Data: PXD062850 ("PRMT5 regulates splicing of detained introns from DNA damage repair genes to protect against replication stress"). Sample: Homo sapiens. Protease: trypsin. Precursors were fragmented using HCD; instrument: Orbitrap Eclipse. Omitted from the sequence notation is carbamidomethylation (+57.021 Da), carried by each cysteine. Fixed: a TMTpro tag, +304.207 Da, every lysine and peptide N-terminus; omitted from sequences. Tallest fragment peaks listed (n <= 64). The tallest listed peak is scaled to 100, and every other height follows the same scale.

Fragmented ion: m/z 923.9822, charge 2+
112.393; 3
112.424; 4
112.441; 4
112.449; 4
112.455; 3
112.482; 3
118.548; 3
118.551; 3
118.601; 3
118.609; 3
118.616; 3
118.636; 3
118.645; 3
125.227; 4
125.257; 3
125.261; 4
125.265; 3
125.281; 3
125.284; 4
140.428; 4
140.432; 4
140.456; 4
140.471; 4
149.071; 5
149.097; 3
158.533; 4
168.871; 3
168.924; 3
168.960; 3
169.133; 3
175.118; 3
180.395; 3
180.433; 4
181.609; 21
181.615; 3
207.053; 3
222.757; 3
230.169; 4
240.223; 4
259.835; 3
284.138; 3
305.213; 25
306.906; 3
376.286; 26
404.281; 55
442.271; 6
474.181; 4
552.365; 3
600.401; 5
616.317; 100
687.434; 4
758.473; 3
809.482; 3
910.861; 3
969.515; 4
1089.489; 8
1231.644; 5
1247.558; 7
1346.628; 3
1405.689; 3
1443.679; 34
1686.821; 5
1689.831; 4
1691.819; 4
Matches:
1) VPVSAPSSSDPWTGR, 99%
Formula: C75[13C]7H128N20[15N]2O26 | Monoisotopic mass: 1845.9546 Da | Error: -2.6 ppm | Explained intensity: 60% | Bond coverage: 7 of 14 | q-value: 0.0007 | Taxon: Homo sapiens | Order not shown by the fragments: P6-D10, P11-G14
Fragment ions: 616.317 (y5), 404.281 (b1), 1443.679 (y14), 376.286 (a1), 305.213 (cleaved tag), 1089.489 (y10), 1247.558 (y12), 600.401 (b3), 1231.644 (b10), 474.181 (int PSSSD), 687.434 (b4), 175.118 (y1), 758.473 (b5), 284.138 (int PW), 1346.628 (y13)